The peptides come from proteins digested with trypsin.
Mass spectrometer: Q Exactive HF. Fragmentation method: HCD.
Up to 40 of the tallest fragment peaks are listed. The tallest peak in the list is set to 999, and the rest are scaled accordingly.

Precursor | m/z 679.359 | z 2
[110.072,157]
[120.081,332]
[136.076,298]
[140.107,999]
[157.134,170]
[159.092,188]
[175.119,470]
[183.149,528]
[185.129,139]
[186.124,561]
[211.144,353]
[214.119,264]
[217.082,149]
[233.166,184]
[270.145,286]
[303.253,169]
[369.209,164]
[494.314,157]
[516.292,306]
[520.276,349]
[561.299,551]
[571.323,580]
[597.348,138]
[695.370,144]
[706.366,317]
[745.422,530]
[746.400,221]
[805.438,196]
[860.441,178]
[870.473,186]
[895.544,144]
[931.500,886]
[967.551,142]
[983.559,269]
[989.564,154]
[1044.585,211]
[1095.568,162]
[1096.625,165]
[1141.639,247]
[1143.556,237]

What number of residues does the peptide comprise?
11 residues.

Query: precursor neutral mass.
1356.703 Da, obtained as 2 × (m/z − 1.00728).

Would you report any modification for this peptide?
Yes. To be listed: propionylation on K6.

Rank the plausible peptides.
* TDPLWK(+56.03)GLSER: probable

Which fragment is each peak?
y1 at 175.119 | y5 at 561.299 | y6 at 745.422 | y7 at 931.500 | y8 at 1044.585 | y9 at 1141.639 | y9++ at 571.323 | b2 at 217.082 | imm W at 159.092

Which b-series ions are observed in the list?
b2.

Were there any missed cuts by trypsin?
No missed cleavages.

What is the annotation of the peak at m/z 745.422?
Peak at m/z 745.422, assigned y6: the last 6 residues (KGLSER), charge 1+.